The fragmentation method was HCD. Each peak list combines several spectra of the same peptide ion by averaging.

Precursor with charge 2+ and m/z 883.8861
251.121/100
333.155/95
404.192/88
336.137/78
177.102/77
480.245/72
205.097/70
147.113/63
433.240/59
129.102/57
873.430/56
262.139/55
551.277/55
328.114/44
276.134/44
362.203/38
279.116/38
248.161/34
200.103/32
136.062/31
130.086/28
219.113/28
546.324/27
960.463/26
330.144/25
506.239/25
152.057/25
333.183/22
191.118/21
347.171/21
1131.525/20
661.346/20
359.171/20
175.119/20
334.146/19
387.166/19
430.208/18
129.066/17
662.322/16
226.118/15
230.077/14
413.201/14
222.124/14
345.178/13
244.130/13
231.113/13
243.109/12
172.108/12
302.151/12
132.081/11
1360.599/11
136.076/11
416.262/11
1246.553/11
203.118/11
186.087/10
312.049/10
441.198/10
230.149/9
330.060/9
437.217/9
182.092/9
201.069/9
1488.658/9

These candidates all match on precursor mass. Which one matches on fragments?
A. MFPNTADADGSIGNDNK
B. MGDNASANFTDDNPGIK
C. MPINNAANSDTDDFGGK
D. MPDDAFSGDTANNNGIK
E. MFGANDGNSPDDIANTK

Pick E, MFGANDGNSPDDIANTK. b and y ion matches: 4 for A, 2 for B, 1 for C, 1 for D and 15 for E.

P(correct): 0.99
Ions assigned: 147.113 -> y1, 248.161 -> y2, 362.203 -> y3, 433.240 -> y4, 546.324 -> y5, 661.346 -> y6, 873.430 -> y8, 437.217 -> y8++, 960.463 -> y9, 1131.525 -> y11, 1246.553 -> y12, 1360.599 -> y13, 1488.658 -> y15, 279.116 -> b2, 336.137 -> b3, 129.102 -> y1-H2O, 130.086 -> y1-NH3, 230.149 -> y2-H2O, 345.178 -> y3-NH3, 251.121 -> a2, 243.109 -> internal GAN, 276.134 -> internal FGA, 328.114 -> internal PDD, 441.198 -> internal PDDI